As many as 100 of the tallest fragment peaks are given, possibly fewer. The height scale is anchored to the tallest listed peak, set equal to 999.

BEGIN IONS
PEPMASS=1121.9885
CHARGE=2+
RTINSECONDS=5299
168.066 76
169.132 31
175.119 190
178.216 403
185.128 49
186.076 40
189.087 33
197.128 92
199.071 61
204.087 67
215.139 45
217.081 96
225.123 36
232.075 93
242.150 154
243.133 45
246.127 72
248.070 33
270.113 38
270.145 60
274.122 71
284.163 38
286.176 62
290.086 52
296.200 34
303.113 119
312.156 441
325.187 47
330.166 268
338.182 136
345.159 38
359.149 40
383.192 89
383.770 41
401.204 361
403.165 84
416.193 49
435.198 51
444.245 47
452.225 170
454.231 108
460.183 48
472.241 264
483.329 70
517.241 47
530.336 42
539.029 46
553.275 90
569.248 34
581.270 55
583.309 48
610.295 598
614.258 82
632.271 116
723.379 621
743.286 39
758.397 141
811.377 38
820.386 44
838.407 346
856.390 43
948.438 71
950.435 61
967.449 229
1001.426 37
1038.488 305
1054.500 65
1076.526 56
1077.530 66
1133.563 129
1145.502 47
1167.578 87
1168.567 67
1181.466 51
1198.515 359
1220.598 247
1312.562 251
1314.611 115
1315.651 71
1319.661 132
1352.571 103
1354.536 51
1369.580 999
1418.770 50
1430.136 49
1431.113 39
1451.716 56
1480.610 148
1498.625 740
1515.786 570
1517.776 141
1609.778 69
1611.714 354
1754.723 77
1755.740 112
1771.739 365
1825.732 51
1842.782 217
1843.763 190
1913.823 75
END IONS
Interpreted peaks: y(1) = 175.119 | int. LA = 185.128 | a(2) = 189.087 | int. TL-18 = 197.128 | b(2)-18 = 199.071 | int. TL = 215.139 | b(2) = 217.081 | int. LE-18 = 225.123 | int. AC(+57.02) = 232.075 | int. LE = 243.133 | int. C(+57.02)L-28 = 246.127 | int. C(+57.02)L = 274.122 | int. TLA = 286.176 | int. AAC(+57.02) = 303.113 | b(3)-18 = 312.156 | b(3) = 330.166 | y(2) = 338.182 | int. AC(+57.02)L = 345.159 | b(4)-18 = 383.192 | b(4) = 401.204 | int. C(+57.02)LE = 403.165 | y(3)-17 = 435.198 | a(5) = 444.245 | y(3) = 452.225 | b(5)-18 = 454.231 | b(5) = 472.241 | y(4) = 553.275 | y(5) = 610.295 | b(6)-18 = 614.258 | b(6) = 632.271 | y(6) = 723.379 | y(7) = 838.407 | b(8)-18 = 856.390 | y(8) = 967.449 | y(9) = 1038.488 | y(10) = 1198.515 | y(11) = 1312.562 | y(12) = 1369.580 | y(13)-18 = 1480.610 | y(13) = 1498.625 | y(14) = 1611.714 | y(15)-17 = 1754.723 | y(15)-17 isotope = 1755.740 | y(15) = 1771.739 | y(16) = 1842.782 | y(17) = 1913.823
Suggested sequence: DTLAAC(+57.02)LEGNC(+57.02)AEDLGTNYR (confident)
Chemical formula: C90H143N27O36S2; Share of listed intensity explained: 67%; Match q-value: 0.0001; Observed mass: 2241.962 Da

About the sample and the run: Taxonomy: Macaca mulatta. Sample details: material: depleted plasma; health: cortical injury of primary motor cortex; time: 14 days after injury (before second infusion). The digestion used trypsin. Mass spectrometer Orbitrap Fusion Lumos, fragmentation HCD.